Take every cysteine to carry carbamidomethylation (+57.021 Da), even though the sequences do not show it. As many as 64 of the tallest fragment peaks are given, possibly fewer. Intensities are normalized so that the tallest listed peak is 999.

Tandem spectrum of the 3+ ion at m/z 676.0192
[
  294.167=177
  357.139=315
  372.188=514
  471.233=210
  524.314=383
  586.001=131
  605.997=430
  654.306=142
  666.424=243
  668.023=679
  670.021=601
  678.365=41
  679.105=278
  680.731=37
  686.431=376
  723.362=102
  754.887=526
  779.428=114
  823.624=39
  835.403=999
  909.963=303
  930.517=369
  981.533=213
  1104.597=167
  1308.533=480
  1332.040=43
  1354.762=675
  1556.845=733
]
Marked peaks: [(294.167, "int. HR"), (357.139, "b4"), (654.306, "b7-H2O"), (670.021, "precursor-H2O^3"), (754.887, "b14^2"), (835.403, "y7"), (1104.597, "y9"), (1354.762, "y11"), (1556.845, "y13")]
Peptide: [-17.0265]-QTGSITTLHRLPGYELEK
ID confidence: strong, 90%
Modified residues: cyclisation to pyroglutamate on the N-terminus | Calculated monoisotopic mass: 2025.0531 Da | Mass error: -8.5 ppm | Share of listed intensity explained: 47% | Bond coverage: 6 of 17 | Observed mass: 2025.036 Da

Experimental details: The proteins were cleaved with trypsin. Measured on timsTOF Pro.